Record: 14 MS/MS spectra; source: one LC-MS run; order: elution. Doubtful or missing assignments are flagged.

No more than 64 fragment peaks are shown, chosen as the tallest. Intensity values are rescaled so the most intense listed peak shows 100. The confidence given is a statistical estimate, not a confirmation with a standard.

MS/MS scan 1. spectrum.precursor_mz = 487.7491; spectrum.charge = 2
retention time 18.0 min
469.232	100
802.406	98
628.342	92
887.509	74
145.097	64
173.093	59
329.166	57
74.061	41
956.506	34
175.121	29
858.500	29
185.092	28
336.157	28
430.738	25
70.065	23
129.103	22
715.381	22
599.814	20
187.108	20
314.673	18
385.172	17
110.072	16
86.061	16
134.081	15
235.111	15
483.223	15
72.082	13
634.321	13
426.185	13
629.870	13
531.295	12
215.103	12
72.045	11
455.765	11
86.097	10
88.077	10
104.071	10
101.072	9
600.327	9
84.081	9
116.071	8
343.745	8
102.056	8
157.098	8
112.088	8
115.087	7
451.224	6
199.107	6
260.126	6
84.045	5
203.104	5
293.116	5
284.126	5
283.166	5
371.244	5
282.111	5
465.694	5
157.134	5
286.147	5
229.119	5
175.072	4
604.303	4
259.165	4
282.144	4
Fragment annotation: no assignments
Peptide: no confident match

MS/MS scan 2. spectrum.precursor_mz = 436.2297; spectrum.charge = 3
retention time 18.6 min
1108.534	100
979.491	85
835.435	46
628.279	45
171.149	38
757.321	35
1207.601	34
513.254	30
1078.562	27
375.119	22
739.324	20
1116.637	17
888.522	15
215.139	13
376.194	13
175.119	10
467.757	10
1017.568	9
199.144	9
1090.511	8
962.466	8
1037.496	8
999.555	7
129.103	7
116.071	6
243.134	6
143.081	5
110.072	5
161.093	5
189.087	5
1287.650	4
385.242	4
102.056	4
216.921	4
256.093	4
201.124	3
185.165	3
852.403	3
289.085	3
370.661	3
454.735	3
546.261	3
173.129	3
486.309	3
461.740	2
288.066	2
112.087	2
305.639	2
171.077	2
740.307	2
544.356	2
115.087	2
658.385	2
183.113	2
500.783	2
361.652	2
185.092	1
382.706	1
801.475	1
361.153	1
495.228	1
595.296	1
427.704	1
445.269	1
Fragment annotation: no assignments
Peptide: not identified

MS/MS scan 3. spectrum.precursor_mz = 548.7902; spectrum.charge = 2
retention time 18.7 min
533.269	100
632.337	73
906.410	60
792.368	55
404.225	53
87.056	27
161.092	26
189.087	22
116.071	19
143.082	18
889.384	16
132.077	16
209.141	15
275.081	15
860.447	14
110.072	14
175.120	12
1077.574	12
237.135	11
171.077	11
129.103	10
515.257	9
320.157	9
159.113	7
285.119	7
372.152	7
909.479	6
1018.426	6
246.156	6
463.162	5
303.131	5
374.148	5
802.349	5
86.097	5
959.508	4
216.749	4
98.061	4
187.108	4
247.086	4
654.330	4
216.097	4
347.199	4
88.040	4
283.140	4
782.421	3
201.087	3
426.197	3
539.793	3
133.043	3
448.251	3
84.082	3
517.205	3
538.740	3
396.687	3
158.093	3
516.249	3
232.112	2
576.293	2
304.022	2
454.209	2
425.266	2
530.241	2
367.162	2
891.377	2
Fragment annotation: {"immonium K-NH3": 84.082, "immonium N": 87.056, "immonium H": 110.072, "y1-H2O+": 129.103, "a2+": 209.141, "b2+": 237.135, "y3+": 347.199, "prec-H2O++": 539.793, "y6+": 576.293, "y9+": 860.447, "y10+": 959.508}
Peptide: HVANVAGTAEK - long shot

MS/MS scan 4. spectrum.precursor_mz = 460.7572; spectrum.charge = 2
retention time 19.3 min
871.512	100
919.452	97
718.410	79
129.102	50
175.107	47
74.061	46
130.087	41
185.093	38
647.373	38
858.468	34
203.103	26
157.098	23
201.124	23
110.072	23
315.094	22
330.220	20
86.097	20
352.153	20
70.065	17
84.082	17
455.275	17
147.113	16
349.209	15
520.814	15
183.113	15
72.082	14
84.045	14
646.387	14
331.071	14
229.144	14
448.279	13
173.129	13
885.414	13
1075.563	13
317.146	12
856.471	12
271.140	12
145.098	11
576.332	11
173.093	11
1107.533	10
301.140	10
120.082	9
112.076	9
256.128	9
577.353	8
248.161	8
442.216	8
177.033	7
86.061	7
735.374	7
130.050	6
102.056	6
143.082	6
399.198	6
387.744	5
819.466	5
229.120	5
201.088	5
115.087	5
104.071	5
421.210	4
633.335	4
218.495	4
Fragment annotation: {"a1+": 74.061, "immonium K-NH3": 84.082, "immonium L/I": 86.097, "y1-H2O+": 129.102, "y1-NH3+": 130.087, "y1+": 147.113, "a2+": 175.107, "b2-H2O+": 185.093, "b2+": 203.103, "y2+": 248.161, "b3-H2O+": 256.128, "internal AGAA": 271.140, "y4+": 448.279, "y7+": 647.373, "y8+": 718.410, "y9+": 819.466}
Peptide: TTAGAASLTK - very likely
Error: +2.6 ppm
Organism: Homo sapiens
Residues the ladder does not order: G4-A6, S7-L8

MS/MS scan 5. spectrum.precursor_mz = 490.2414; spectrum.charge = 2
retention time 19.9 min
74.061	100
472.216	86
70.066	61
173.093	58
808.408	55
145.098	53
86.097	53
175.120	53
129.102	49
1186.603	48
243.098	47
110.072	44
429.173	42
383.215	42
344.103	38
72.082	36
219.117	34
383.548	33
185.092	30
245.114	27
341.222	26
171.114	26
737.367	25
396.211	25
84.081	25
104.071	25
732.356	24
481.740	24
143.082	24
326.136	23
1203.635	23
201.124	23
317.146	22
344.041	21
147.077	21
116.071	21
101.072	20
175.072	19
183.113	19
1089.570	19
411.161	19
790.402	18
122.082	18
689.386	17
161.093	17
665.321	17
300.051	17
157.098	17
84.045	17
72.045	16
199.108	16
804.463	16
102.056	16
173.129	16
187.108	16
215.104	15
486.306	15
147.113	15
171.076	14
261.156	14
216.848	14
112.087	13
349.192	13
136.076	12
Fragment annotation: no assignments
Peptide: no reliable match

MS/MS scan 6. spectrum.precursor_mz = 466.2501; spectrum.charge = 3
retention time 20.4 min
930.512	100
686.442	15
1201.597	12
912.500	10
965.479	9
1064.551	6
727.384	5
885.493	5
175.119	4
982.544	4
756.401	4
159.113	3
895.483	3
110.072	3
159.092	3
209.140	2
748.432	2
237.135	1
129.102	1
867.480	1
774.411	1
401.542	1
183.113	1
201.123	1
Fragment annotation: {"immonium H": 110.072, "y1-H2O+": 129.102, "immonium W": 159.092, "a2+": 201.123, "y6+": 748.432, "y7-H2O+": 867.480, "y7+": 885.493, "y8+": 982.544}
Peptide: EVWPHSTERKK - very likely
Error: +1.8 ppm
Organism: Homo sapiens
Residues the ladder does not order: E1-W3, S6-K11

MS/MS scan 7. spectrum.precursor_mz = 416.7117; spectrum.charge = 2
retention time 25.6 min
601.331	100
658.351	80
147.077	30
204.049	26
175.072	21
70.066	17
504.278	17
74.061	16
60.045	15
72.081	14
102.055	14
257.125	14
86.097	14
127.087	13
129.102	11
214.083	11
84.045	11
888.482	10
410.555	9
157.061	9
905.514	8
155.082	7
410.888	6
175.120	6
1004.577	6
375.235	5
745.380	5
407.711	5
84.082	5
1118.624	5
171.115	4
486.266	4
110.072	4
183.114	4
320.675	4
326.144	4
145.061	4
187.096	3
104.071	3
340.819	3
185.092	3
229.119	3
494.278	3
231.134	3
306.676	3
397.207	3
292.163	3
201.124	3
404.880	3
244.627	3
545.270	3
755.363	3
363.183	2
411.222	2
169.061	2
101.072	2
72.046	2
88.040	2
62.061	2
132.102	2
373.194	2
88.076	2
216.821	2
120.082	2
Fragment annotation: {"a1+": 60.045, "immonium P": 70.066, "immonium E-H2O": 84.045, "immonium L/I": 86.097, "immonium E": 102.055, "internal GP-CO": 127.087, "y1+": 132.102, "internal SG": 145.061, "a2+": 147.077, "internal GP": 155.082, "b2-H2O+": 157.061, "b2+": 175.072, "y2-H2O+": 201.124, "b3-H2O+": 214.083, "y5-H2O++": 292.163, "y6-H2O++": 320.675, "y7++": 373.194, "y3+": 375.235, "prec-H2O++": 407.711, "y4-H2O+": 486.266, "y4+": 504.278, "y5+": 601.331, "y6+": 658.351, "y7+": 745.380}
Peptide: SSGPERSI - very likely
Error: +0.2 ppm
Organism: Homo sapiens
Residues the ladder does not order: R6-S7

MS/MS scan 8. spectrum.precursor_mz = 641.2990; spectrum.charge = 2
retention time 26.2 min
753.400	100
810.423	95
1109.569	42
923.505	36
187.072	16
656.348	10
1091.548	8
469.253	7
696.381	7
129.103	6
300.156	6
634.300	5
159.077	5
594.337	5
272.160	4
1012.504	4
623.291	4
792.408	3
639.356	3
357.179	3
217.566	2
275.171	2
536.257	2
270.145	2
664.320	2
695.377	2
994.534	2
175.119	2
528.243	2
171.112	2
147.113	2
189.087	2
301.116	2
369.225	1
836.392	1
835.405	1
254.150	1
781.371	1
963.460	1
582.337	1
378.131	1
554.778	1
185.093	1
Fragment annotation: no assignments
Peptide: no reliable match

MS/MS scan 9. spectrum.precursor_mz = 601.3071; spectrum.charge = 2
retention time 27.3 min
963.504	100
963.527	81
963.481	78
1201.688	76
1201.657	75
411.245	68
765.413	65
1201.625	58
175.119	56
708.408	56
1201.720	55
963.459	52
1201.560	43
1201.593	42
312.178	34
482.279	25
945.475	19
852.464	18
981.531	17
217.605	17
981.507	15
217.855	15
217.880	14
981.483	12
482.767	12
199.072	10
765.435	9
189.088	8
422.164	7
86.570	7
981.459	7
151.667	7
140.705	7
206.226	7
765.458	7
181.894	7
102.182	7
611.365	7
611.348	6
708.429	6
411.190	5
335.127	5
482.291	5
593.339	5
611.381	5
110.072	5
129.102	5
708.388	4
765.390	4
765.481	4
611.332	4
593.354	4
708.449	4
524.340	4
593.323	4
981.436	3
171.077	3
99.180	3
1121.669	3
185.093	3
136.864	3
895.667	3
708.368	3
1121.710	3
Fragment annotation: no assignments
Peptide: no confident match

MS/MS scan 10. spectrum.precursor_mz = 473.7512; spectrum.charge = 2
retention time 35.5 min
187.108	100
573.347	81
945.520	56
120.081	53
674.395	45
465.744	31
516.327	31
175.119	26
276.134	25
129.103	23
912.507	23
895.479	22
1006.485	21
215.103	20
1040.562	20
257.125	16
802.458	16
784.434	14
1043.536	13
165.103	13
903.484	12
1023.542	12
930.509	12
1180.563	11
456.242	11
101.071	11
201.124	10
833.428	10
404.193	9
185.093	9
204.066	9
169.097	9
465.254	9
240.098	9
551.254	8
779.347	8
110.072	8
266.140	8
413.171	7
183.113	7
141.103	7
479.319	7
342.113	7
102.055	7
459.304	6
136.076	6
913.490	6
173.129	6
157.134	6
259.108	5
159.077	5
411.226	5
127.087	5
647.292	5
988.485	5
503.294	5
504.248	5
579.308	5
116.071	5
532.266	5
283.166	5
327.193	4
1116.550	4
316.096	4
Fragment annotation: no assignments
Peptide: unassigned

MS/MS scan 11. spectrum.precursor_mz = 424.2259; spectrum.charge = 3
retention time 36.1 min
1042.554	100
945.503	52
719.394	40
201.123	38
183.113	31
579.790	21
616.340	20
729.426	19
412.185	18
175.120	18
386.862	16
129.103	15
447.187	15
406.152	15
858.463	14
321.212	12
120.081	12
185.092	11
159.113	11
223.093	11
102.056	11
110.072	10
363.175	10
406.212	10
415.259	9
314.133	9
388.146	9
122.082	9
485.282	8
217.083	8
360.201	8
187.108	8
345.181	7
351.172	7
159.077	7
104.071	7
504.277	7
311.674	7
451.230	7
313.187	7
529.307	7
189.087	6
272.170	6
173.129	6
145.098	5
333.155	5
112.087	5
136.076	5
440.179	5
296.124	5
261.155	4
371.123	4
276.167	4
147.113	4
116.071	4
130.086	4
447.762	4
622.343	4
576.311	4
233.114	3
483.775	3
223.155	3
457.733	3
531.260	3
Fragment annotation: {"a1+": 102.056, "immonium R-NH3": 112.087, "y1-H2O+": 129.103, "y1-NH3+": 130.086, "y1+": 147.113, "a2+": 201.123, "internal PSE-H2O": 296.124, "internal PSE": 314.133, "y4+": 529.307, "y5+": 616.340, "y6+": 729.426, "y7+": 858.463, "y8+": 945.503, "y9+": 1042.554}
Peptide: EVPSELSERPK - near certain
Error: -0.5 ppm
Organism: Homo sapiens
Residues the ladder does not order: E1-V2, E8-P10

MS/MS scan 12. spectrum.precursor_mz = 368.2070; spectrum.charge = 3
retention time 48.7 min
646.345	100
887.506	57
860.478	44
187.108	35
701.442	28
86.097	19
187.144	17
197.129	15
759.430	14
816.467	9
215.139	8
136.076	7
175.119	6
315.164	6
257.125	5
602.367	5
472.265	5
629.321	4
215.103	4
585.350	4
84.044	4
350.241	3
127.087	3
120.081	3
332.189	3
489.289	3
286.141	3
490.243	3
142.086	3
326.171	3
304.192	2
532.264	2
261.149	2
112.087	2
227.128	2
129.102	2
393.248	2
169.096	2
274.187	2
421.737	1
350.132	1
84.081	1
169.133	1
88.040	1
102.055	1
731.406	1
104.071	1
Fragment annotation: {"immonium E-H2O": 84.044, "immonium L/I": 86.097, "a1+": 102.055, "immonium R-NH3": 112.087, "y1+": 175.119, "a2+": 215.139, "y5-NH3++": 315.164, "b3-H2O+": 326.171, "y7-H2O++": 421.737, "y4-NH3+": 532.264, "y5-NH3+": 629.321, "y5+": 646.345, "y6+": 759.430, "y7+": 860.478}
Peptide: EITIPMRSR - likely

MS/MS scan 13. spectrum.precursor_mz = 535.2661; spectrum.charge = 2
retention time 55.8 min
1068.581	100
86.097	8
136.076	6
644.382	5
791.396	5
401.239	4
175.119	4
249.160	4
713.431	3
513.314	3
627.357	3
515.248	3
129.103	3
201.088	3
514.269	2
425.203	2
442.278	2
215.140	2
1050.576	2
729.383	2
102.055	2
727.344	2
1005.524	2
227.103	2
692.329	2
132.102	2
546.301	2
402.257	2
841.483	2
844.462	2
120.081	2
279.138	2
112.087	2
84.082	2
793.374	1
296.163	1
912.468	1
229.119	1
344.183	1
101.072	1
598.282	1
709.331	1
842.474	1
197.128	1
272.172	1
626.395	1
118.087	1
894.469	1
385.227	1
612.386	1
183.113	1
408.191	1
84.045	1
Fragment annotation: {"immonium K-NH3": 84.082, "immonium L/I": 86.097, "y1+": 132.102, "immonium Y": 136.076, "y2-CH4SO+": 215.140, "a2+": 249.160, "y2+": 279.138, "b6+": 692.329, "y7-CH4SO+": 729.383, "b7+": 791.396, "y7+": 793.374}
Peptide: YLKDGDVM[Oxidation]L - likely

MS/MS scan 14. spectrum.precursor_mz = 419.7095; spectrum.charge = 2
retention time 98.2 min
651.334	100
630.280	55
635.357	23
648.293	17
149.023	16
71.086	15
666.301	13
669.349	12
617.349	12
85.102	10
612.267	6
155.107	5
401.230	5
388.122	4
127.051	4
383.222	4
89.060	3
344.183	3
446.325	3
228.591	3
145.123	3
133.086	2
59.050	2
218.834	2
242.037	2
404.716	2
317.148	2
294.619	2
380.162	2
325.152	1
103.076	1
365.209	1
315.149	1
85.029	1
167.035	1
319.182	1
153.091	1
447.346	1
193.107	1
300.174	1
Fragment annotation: no assignments
Peptide: not identified

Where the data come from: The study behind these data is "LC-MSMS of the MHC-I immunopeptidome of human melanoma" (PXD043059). The sample material stems from Homo sapiens. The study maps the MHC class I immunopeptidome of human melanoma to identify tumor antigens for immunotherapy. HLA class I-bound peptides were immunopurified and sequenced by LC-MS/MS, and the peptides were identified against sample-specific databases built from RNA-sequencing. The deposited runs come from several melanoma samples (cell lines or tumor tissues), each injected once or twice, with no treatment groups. Protease digestion: not performed. The peptides were measured on orbitrap.